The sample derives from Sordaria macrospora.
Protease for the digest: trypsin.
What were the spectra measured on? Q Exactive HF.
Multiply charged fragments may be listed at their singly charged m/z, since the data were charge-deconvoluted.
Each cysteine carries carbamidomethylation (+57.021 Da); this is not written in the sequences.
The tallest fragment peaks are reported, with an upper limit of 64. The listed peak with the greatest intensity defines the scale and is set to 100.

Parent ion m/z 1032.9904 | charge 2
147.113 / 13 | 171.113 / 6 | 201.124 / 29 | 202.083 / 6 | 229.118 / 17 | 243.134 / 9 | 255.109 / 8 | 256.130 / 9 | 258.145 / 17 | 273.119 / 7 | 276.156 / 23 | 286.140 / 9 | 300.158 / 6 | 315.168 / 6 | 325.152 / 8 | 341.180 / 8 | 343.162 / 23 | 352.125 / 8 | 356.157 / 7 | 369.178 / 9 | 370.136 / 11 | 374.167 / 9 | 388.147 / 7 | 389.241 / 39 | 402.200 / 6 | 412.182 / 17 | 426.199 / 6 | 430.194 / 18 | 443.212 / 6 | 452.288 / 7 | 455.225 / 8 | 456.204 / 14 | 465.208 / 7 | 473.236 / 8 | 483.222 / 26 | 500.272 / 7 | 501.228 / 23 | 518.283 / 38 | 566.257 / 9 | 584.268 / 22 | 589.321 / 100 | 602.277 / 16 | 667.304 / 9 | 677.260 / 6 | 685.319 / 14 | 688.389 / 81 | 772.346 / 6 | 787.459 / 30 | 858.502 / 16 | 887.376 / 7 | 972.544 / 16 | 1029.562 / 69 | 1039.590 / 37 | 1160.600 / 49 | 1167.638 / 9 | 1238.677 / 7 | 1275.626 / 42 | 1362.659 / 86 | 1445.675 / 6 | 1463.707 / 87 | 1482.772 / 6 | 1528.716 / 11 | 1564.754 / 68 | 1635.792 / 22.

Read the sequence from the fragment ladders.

The precursor ion at m/z 1032.9904 carries charge 2+, so its neutral mass is 2063.966 Da.

Start at 19.018 (water plus a proton) and follow the y series from the C-terminus:
y1 147.113: +128.095 = K
y2 276.156: +129.043 = E
y3 389.241: +113.085 = L/I
y4 518.283: +129.042 = E
y5 589.321: +71.038 = A
y6 688.389: +99.068 = V
y7 787.459: +99.070 = V
y8 858.502: +71.043 = A
y9 972.544: +114.042 = N
y10 1029.562: +57.018 = G
y11 1160.600: +131.038 = M
y12 1275.626: +115.026 = D
y13 1362.659: +87.033 = S
y14 1463.707: +101.048 = T
y15 1564.754: +101.047 = T
y16 1635.792: +71.038 = A
Last y ion to MH+: 429.18 = unidentified residues

b series read N-terminus first; origin at a proton (1.007):
b2 229.118: +228.111 = perhaps D + L/I, or E + V, or M + P (order unknown)
b3 286.140: +57.022 = G
b4 343.162: +57.022 = G
b5 430.194: +87.032 = S
b6 501.228: +71.034 = A
b7 602.277: +101.049 = T

Combined: <228.111>GGSATTSDMGNAVVAELEK. These steps give only the mass of each gap. Mass does not tell L from I, so L stands for either.

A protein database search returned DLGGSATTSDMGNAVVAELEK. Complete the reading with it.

The gap of 228.111 is DL, calculated 228.111.
Whole peptide: calculated 2063.968 Da, measured 2063.966.

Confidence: 0.99
Matched peaks: y1+ 147.113, internal LG 171.113, a2+ 201.124, internal GGS 202.083, b2+ 229.118, internal EL 243.134, a3+ 258.145, internal GGSA 273.119, y2+ 276.156, b3+ 286.140, internal VAE 300.158, a4+ 315.168, b4-H2O+ 325.152, b4+ 343.162, y3+ 389.241, a5+ 402.200, b5-H2O+ 412.182, b5+ 430.194, internal AELE 443.212, a6+ 473.236, b6-H2O+ 483.222, y4-H2O+ 500.272, b6+ 501.228, y4+ 518.283, b7-H2O+ 584.268, y5+ 589.321, b7+ 602.277, b8-H2O+ 685.319, y6+ 688.389, b9-H2O+ 772.346, y7+ 787.459, y8+ 858.502, b10-H2O+ 887.376, y9+ 972.544, y10+ 1029.562, y11+ 1160.600, y12+ 1275.626, y13+ 1362.659, y14+ 1463.707, y15+ 1564.754, y16+ 1635.792